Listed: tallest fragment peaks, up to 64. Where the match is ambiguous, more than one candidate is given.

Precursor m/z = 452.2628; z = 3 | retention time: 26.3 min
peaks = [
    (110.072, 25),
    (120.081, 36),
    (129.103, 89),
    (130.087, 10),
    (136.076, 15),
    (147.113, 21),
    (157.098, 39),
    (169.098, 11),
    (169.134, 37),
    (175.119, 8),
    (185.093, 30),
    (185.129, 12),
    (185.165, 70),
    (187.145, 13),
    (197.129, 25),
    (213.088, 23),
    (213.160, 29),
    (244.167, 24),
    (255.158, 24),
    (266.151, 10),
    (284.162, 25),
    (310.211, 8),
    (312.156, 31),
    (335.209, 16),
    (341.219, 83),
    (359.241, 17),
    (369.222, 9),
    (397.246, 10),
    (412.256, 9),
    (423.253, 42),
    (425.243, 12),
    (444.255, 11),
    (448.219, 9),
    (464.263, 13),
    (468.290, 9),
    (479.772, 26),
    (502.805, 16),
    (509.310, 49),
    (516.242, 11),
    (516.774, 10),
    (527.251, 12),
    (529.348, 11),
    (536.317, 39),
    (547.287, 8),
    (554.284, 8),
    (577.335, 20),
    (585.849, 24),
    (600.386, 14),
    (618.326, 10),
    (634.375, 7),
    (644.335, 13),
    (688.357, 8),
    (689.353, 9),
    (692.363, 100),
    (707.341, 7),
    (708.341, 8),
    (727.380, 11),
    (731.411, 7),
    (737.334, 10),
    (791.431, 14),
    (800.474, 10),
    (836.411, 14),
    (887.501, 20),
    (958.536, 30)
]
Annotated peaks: [(147.11, "y1 +K"), (244.17, "y2 +P"), (341.22, "y3 +P"), (412.26, "y4 +A"), (509.31, "y5 +P"), (255.16, "y5²⁺"), (800.47, "y7 +YK"), (887.50, "y8 +S"), (444.26, "y8²⁺"), (958.54, "y9 +A"), (479.77, "y9²⁺"), (536.32, "y10²⁺ +L"), (585.85, "y11²⁺ +V"), (634.38, "y12²⁺ +P"), (423.25, "y12³⁺"), (185.09, "b2 +SP"), (284.16, "b3 +V"), (397.25, "b4 +L"), (129.10, "y1-H2O"), (130.09, "y1-NH3"), (577.34, "y11-NH3²⁺"), (266.15, "b3-H2O"), (157.10, "a2"), (310.21, "int PVL"), (136.08, "immonium Y")]
Rank 1: SPVLASYKPAPPK (99%)
PTMs: none; Formula: C64H103N15O17; Calculated monoisotopic mass: 1353.7656 Da; Mass error: +0.7 ppm; Matched intensity: 49%; Cleavages seen: 11 of 12; Protein: Coiled-coil domain-containing protein 92 (CCDC92, Q53HC0); Observed mass: 1353.767 Da; Order taken from the database: Y7-K8

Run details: The biological source of the sample is Homo sapiens. The fragments were produced by HCD.